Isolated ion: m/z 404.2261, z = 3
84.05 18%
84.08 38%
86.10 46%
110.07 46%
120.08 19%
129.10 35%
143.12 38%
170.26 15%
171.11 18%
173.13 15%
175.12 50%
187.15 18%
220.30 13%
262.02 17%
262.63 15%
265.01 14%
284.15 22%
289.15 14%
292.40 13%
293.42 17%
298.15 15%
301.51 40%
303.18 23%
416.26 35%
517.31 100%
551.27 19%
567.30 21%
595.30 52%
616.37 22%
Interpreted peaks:
ion	m/z
y1 +R	175.12
y2 +Q	303.18
y3 +L	416.26
y4 +T	517.31
y5 +V	616.37
b4 2+	262.63
b5 +A	595.30
b5 2+	298.15
b5-H2O 2+	289.15
a5	567.30
int. AV-CO	143.12
int. AV	171.11
E-H2O immonium	84.05
L/I immonium	86.10
H immonium	110.07
First choice: HRETAVTLQR (prob. 0.99)
Elemental formula: C50H87N19O16
Calculated mass: 1209.6578 Da
Error: -1.1 ppm
Source protein: SpoIIE family protein phosphatase (OGH68_17240, A0ABY6I7T9)
Residues: 191-200
Organism: Streptomyces peucetius
Order not shown by the fragments: H1-T4

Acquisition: The origin of the sample is Streptomyces peucetius subsp. caesius. Proteins were digested with trypsin. Instrument: Q Exactive HF; fragmentation: HCD.